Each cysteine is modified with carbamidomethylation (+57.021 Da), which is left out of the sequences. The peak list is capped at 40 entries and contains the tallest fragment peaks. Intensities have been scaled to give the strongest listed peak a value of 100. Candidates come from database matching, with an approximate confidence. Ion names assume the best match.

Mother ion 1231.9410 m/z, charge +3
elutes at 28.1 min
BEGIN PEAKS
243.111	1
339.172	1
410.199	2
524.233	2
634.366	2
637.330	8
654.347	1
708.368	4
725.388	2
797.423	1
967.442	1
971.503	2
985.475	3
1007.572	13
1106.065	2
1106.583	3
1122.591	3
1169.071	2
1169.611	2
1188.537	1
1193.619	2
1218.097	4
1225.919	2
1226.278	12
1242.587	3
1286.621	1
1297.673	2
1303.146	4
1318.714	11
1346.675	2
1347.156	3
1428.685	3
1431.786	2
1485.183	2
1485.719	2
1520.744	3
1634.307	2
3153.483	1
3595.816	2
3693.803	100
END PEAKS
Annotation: 634.366 y5 | 797.423 y6 +Y | 1007.572 y8 +PL | 1122.591 y9 +D | 1318.714 y11 +PV | 1431.786 y12 +L | 971.503 y17^2 | 1106.065 y20^2 +PTA | 1218.097 y22^2 +GS(ph) | 1303.146 y24^2 +GI | 1346.675 y25^2 +S | 1520.744 y28^2 +ANY | 3153.483 y29 +L | 1634.307 y30^2 +N | 243.111 b2 +QN | 654.347 b6 | 725.388 b7 +A | 1188.537 b23^2 | 1286.621 b25^2 +PV | 1297.673 y25-98^2 | 339.172 b3-17 | 410.199 b4-17 | 637.330 b6-17 | 708.368 b7-17 | 985.475 b9-17 | 1242.587 b12-17 | 1225.919 prec-18^3 | 1226.278 prec-17^3 | 3693.803 prec
Call: QNLANLANYSGIGS(ph)PTATSGHQLPVDPLYAQFLR (confidence 85%)
Mods: phosphorylation on S14; Formula: C161H250N45O53P; Calculated mass: 3692.7988 Da; Error: +0.6 ppm; Cleavages seen: 16 of 33; Neutral mass: 3692.801 Da

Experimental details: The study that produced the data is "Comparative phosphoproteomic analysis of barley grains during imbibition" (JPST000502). Recorded for this sample: organism: Hordeum vulgare; strain: Golden Promise; material: embryo; extract: phosphopeptide enrichment (HAMMOC, titania). Peptides were generated by digestion with trypsin. Data acquired on TripleTOF 5600.